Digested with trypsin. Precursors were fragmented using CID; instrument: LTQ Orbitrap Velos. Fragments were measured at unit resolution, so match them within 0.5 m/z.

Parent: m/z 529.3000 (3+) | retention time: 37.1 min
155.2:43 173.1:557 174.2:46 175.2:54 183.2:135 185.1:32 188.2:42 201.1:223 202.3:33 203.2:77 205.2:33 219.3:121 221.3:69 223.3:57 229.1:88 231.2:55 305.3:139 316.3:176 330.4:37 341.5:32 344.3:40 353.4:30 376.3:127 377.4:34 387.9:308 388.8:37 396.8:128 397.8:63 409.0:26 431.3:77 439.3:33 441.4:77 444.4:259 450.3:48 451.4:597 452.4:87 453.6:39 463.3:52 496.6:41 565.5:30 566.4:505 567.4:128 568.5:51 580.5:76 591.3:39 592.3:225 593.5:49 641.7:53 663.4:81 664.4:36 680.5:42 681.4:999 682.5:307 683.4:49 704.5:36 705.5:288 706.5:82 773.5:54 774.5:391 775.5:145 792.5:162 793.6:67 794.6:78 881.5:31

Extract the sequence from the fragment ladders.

Given a precursor m/z of 529.3000 and a charge of 3+, the neutral mass equals 1584.878 Da.

For the y series, read from the C-terminus and start from water plus a proton (19.018):
y1 451.4: +432.4 = K(+304.21)
y2 566.4: +115.0 = D
y3 681.4: +115.0 = D
y4 794.6: +113.2 = L/I
y5 881.5: +86.9 = S
How far from the last y ion to MH+? 704.4 = a gap (residues unknown)

From the N-terminus, the b series, with one proton (1.007) as its origin:
b1 376.3: +375.3 = A with the terminal +304.21
b2 463.3: +87.0 = S
b3 592.3: +129.0 = E
b4 705.5: +113.2 = L/I
b5 792.5: +87.0 = S

matched_peptide = (itraq8)-ASEISIDDK(itraq8); calculated_mass = 1584.882 Da. The masses do not tell L from I, so that choice is not read from the ladders.

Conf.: high, 99%
Peaks accounted for:
| m/z | ion |
|---|---|
| 451.4 | y1 |
| 566.4 | y2 |
| 681.4 | y3 |
| 794.6 | y4 |
| 881.5 | y5 |
| 441.4 | y5^2+ |
| 376.3 | b1 |
| 463.3 | b2 |
| 592.3 | b3 |
| 705.5 | b4 |
| 353.4 | b4^2+ |
| 792.5 | b5 |
| 396.8 | b5^2+ |
| 663.4 | y3-H2O |
| 774.5 | b5-H2O |
| 387.9 | b5-H2O^2+ |
| 444.4 | b6-H2O^2+ |
| 377.4 | b1 13C |
| 452.4 | y1 13C |
| 567.4 | y2 13C |
| 593.5 | b3 13C |
| 682.5 | y3 13C |
| 706.5 | b4 13C |
| 775.5 | b5-H2O 13C |
| 793.6 | b5 13C |